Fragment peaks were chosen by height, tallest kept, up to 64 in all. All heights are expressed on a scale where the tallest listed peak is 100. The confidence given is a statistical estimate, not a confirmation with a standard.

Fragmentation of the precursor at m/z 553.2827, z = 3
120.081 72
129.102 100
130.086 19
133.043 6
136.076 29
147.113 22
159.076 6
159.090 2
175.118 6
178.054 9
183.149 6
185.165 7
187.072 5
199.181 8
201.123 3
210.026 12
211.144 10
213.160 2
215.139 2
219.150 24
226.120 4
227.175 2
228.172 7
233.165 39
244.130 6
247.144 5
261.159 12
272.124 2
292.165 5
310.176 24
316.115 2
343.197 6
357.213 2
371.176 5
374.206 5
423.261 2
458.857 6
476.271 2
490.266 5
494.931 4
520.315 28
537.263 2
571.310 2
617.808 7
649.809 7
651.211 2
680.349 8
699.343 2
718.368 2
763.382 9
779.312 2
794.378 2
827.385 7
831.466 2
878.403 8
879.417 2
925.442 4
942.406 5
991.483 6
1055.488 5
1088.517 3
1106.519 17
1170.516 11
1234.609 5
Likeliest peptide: IFVKDLDM(ox)C(cam)PLYK
Certainty: 99%
Alternative assignments: n/a
Mods: oxidation on M8 and carbamidomethylation on C9 | Chemical formula: C76H120N16O21S2 | Error: +0.4 ppm | Share of listed intensity explained: 82% | Bond coverage: 11 of 12 | Source protein: Inactive serine protease 54 (PRSS54, Q6PEW0) | Organism: Homo sapiens | Precursor neutral mass: 1656.826 Da | Order not fixed by the main ion series: I1-F2
Peaks accounted for: 147.11 is y1 | 310.18 is y2 | 423.26 is y3 | 520.32 is y4 | 680.35 is y5 | 827.39 is y6 | 942.41 is y7 | 1055.49 is y8 | 1170.52 is y9 | 649.81 is y10^2 | 699.34 is y11^2 | 261.16 is b2 | 831.47 is b7 | 129.10 is y1-H2O | 130.09 is y1-NH3 | 292.17 is y2-H2O | 763.38 is y6-CH4SO | 878.40 is y7-CH4SO | 1106.52 is y9-CH4SO | 1234.61 is y10-CH4SO | 617.81 is y10-CH4SO^2 | 233.17 is a2 | 183.15 is internal-PL-CO | 211.14 is internal-PL | 219.15 is internal-FV-CO | 228.17 is internal-VK | 244.13 is internal-KD | 247.14 is internal-FV | 343.20 is internal-VKD | 357.21 is internal-KDL | 371.18 is internal-C(cam)PL | 374.21 is internal-PLY | 490.27 is internal-FVKD | 120.08 is F immonium | 133.04 is C(cam) immonium | 136.08 is Y immonium

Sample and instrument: Biological source: Homo sapiens. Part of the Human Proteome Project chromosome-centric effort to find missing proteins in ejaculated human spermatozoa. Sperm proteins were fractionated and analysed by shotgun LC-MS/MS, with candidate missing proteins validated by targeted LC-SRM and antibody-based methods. Experimental condition: material: ejaculated spermatozoa. Digested with trypsin. MS/MS fragmentation: HCD.